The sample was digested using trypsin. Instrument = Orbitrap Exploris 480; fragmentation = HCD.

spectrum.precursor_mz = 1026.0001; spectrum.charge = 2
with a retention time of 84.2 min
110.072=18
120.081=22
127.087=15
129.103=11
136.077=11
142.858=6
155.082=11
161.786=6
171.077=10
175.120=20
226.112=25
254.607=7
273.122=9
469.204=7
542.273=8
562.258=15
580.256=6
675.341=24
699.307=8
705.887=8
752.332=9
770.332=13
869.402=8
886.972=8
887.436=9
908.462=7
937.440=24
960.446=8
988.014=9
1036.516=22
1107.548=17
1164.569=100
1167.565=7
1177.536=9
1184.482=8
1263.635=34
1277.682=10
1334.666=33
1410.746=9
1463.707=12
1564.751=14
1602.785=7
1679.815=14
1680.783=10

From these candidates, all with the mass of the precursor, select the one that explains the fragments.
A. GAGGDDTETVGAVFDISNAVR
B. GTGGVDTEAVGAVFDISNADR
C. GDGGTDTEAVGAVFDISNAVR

Selected: B, GTGGVDTEAVGAVFDISNADR. Count the b and y ions that match: 1 for A, 13 for B and 1 for C.

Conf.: 90%
Assignments: 120.081: Imm-F, 175.120: y1, 273.122: b4, 469.204: b6-H2O, 562.258: y5, 675.341: y6, 699.307: b8-H2O, 770.332: b9-H2O, 869.402: b10-H2O, 937.440: y8, 1036.516: y9, 1107.548: y10, 1164.569: y11, 1263.635: y12, 1334.666: y13, 1463.707: y14, 1564.751: y15, 1679.815: y16